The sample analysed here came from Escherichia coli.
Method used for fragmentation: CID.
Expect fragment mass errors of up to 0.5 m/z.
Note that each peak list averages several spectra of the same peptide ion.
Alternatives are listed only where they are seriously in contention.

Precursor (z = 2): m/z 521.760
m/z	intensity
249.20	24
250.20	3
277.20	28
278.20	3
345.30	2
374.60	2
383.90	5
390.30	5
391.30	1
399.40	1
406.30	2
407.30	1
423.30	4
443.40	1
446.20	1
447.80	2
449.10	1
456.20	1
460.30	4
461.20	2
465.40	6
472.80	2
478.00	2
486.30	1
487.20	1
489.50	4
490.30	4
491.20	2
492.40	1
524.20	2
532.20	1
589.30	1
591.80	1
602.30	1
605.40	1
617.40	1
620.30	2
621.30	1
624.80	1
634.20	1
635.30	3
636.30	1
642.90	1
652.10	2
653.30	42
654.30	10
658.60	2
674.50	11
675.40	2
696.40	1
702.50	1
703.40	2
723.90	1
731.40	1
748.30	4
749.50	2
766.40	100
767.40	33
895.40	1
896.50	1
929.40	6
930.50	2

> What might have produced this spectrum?
* LYIETM[Oxidation]EK: confident

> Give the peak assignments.
423.30: y3 +M[Oxidation]EK; 524.20: y4 +T; 653.30: y5 +E; 766.40: y6 +I; 383.90: y6++; 929.40: y7 +Y; 465.40: y7++; 277.20: b2 +LY; 390.30: b3 +I; 635.30: y5-H2O; 748.30: y6-H2O; 249.20: a2; 391.30: b3 isotope; 654.30: y5 isotope; 930.50: y7 isotope

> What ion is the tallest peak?
Peak at m/z 766.40, assigned y6: the last 6 residues (IETMEK), charge 1+.

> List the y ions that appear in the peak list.
y3, y4, y5, y6 and y7.